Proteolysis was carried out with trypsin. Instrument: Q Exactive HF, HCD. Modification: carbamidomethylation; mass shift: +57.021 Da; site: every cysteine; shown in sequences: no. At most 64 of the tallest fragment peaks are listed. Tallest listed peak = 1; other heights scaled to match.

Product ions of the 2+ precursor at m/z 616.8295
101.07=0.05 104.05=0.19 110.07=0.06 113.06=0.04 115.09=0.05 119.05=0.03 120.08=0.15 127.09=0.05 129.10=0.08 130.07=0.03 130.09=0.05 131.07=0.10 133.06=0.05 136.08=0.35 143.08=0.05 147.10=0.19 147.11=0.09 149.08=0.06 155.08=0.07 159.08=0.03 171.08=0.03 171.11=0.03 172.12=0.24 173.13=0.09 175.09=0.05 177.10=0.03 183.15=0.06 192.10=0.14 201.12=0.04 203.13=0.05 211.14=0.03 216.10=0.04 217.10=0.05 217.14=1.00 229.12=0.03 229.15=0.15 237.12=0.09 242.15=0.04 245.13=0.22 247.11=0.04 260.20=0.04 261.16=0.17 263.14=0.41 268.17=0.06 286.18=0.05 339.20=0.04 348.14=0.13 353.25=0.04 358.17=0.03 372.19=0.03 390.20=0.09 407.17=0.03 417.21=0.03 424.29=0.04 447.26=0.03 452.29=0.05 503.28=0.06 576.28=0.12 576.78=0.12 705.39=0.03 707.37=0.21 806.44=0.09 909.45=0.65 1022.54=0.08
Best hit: AASGAVEVLATPF
Conf.: 40%
Other possibilities: none
Precursor neutral mass: 1231.644 Da
Peak assignments:
a2	115.09
Imm-F	120.08
b2	143.08
y2	263.14
b5	358.17
y4-H2O	417.21